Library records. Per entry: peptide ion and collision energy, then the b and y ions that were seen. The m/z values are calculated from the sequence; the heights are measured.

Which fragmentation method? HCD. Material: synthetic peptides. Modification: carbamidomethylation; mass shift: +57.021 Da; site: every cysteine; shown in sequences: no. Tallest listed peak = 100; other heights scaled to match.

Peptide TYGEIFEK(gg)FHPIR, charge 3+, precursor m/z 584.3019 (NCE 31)
<pre>
175.119 ... 11 y1+
265.118 ... 20 b2+
288.203 ... 3 y2+
322.140 ... 8 b3+
385.256 ... 53 y3+
451.182 ... 5 b4+
456.264 ... 6 y6++
520.785 ... 8 y7++
522.315 ... 24 y4+
594.320 ... 41 y8++
650.862 ... 30 y9++
669.383 ... 18 y5+
715.383 ... 13 y10++
743.894 ... 100 y11++
825.425 ... 8 y12++
911.521 ... 13 y6+
1040.564 ... 13 y7+
1187.632 ... 12 y8+
</pre>

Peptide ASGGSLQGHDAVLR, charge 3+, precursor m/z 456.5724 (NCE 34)
<pre>
159.076 ... 27 b2+
175.119 ... 27 y1+
287.171 ... 10 y5++
288.203 ... 11 y2+
355.701 ... 16 y6++
384.212 ... 14 y7++
387.271 ... 7 y3+
448.241 ... 13 y8++
458.309 ... 41 y4+
504.783 ... 16 y9++
548.299 ... 14 y10++
573.336 ... 38 y5+
576.810 ... 15 y11++
597.299 ... 4 b13++
605.320 ... 30 y12++
648.836 ... 12 y13++
710.394 ... 29 y6+
767.416 ... 100 y7+
895.474 ... 41 y8+
1008.559 ... 6 y9+
1095.591 ... 1 y10+
</pre>

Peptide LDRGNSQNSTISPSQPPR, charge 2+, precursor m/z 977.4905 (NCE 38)
<pre>
175.119 ... 37 y1+
272.172 ... 11 y2+
369.224 ... 100 y3+
385.219 ... 21 b3+
681.368 ... 37 y6+
768.400 ... 52 y7+
863.435 ... 62 y16++
881.484 ... 13 y8+
982.532 ... 18 y9+
1069.564 ... 27 y10+
1073.497 ... 9 b10+
1183.607 ... 23 y11+
1186.581 ... 15 b11+
1273.613 ... 22 b12+
1569.762 ... 13 y15+
1585.756 ... 20 b15+
</pre>

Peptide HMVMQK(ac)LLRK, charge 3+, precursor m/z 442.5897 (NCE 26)
<pre>
147.113 ... 15 y1+
250.111 ... 2 b4++
265.195 ... 16 y4++
269.107 ... 54 b2+
303.214 ... 19 y2+
350.247 ... 19 y5++
368.175 ... 45 b3+
399.193 ... 48 b6++
414.277 ... 12 y6++
416.298 ... 84 y3+
479.797 ... 30 y7++
499.216 ... 41 b4+
529.382 ... 77 y4+
590.328 ... 18 b9++
594.851 ... 100 y9++
627.274 ... 39 b5+
699.488 ... 54 y5+
797.380 ... 28 b6+
827.546 ... 19 y6+
910.464 ... 2 b7+
958.587 ... 10 y7+
</pre>